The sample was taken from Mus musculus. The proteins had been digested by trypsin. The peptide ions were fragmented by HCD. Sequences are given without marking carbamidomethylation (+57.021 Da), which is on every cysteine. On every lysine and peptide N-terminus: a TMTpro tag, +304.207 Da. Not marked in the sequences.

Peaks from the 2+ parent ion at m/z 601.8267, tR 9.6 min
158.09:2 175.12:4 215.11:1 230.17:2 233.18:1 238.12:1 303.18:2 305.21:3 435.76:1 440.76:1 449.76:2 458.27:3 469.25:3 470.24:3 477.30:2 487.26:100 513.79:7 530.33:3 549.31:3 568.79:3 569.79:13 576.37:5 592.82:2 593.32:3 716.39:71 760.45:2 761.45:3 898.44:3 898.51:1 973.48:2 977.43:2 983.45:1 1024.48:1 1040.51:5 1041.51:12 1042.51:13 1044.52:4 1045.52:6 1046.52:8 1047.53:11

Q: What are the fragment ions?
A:
ion	m/z
y1	175.12
y3	303.18
y5	487.26
b2	530.33
b4	716.39
y1-NH3	158.09
y2-NH3	215.11
y5-H2O	469.25
y5-NH3	470.24
parent-H2O(2+)	592.82
parent-NH3(2+)	593.32
whole tag	305.21

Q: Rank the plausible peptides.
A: PQADPSAGR
How sure: 95%

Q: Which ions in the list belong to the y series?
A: y1, y3 and y5.